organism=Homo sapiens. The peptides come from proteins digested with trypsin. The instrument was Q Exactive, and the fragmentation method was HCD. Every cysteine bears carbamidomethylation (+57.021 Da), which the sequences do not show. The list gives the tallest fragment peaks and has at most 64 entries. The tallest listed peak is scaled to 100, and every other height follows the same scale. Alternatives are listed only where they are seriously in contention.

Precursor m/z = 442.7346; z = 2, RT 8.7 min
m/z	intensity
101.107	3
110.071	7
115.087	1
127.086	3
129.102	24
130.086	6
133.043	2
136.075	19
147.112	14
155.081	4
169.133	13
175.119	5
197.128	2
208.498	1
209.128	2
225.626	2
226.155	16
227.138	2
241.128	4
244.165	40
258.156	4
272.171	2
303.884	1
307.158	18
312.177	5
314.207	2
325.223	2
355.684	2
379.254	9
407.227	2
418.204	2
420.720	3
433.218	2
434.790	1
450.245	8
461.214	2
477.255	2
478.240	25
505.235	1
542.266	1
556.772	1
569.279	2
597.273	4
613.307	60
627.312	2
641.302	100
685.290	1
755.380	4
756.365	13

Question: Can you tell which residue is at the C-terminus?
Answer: Lysine, written K.

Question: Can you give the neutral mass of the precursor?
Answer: Neutral mass: 883.455 Da; formula: (m/z − 1.00728) × 2.

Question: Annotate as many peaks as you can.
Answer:
147.112 → y(1)
244.165 → y(2)
407.227 → y(3)
627.312 → y(5)
258.156 → b(2)
478.240 → b(4)
641.302 → b(5)
129.102 → y(1)-H2O
130.086 → y(1)-NH3
226.155 → y(2)-H2O
227.138 → y(2)-NH3
241.128 → b(2)-NH3
461.214 → b(4)-NH3
450.245 → a(4)
613.307 → a(5)
101.107 → imm(K)
136.075 → imm(Y)

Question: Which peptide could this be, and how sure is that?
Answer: TRGYYPK (almost certain, 98%)

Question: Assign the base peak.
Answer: m/z 641.302 is assigned as b(5), that is, the first 5 residues (TRGYY), charge 1+.

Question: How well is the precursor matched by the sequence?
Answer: Calc. m/z 442.7349, error -0.6 ppm.